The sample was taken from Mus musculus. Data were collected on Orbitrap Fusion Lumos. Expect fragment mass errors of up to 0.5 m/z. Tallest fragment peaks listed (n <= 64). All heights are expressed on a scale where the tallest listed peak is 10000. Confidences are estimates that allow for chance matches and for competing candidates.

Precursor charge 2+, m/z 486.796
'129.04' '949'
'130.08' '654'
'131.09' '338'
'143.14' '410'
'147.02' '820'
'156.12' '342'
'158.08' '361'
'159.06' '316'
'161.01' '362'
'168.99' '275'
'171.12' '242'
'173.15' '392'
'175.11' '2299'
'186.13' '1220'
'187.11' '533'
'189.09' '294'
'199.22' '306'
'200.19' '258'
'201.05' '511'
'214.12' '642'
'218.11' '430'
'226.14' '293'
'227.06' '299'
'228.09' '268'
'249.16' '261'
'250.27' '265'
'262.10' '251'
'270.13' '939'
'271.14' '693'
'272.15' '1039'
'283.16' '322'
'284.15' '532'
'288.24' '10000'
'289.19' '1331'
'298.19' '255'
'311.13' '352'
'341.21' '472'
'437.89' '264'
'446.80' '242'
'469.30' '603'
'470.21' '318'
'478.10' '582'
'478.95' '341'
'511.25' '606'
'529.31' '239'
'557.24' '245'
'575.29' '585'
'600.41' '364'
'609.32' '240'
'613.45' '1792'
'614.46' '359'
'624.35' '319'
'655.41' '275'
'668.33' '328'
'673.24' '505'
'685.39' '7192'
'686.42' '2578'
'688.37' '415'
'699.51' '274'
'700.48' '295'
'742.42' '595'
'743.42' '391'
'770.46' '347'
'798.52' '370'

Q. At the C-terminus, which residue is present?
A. Arginine, symbol R.

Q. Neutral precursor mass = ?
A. 971.577 Da, from (m/z − 1.00728) × 2.

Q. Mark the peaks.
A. 175.11 -> y1 | 288.24 -> y2 | 156.12 -> b1 | 227.06 -> b2 | 557.24 -> b5 | 685.39 -> b6 | 798.52 -> b7 | 158.08 -> y1-NH3 | 270.13 -> y2-H2O | 613.45 -> y5-H2O | 668.33 -> b6-NH3 | 199.22 -> a2 | 686.42 -> b6 isotope

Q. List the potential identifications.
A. [Acetyl]-LADKSKLR - fairly confident, 90%